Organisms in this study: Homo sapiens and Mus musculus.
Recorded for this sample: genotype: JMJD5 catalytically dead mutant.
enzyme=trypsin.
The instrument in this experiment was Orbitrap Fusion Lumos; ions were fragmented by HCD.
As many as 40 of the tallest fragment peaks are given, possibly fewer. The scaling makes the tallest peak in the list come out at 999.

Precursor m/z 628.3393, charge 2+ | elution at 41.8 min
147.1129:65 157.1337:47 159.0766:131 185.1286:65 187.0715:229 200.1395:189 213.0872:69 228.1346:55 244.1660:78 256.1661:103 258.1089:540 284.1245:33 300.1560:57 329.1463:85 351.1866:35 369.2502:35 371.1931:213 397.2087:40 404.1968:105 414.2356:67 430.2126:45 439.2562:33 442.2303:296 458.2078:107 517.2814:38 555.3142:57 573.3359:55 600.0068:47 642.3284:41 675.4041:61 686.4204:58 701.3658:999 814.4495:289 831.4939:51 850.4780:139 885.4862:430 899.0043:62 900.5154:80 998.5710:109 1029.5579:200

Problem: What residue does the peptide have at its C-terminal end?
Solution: Lysine (K)

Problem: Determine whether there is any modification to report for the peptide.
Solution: Yes, report carbamidomethylation on C10.

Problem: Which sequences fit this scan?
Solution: DAALALPSLC(cam)PK
Chance of being right: 0.99
Other candidates: none close

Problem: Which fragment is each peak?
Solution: 147.1129 is y1, 157.1337 is AL-CO internal, 159.0766 is a2, 185.1286 is AL internal, 187.0715 is b2, 244.1660 is y2, 256.1661 is AAL internal, 258.1089 is b3, 351.1866 is y6(2+), 369.2502 is ALAL internal, 371.1931 is b4, 404.1968 is y3, 414.2356 is a5, 442.2303 is b5, 458.2078 is PSLC(cam) internal, 517.2814 is y4, 555.3142 is b6, 701.3658 is y6, 814.4495 is y7, 885.4862 is y8, 998.5710 is y9
Another precursor seems to contribute: NIEDVIAQGIGK, charge 2, m/z 628.84; its peaks: 228.1346 is b2, 573.3359 is y6, 686.4204 is y7, 900.5154 is y9, 1029.5579 is y10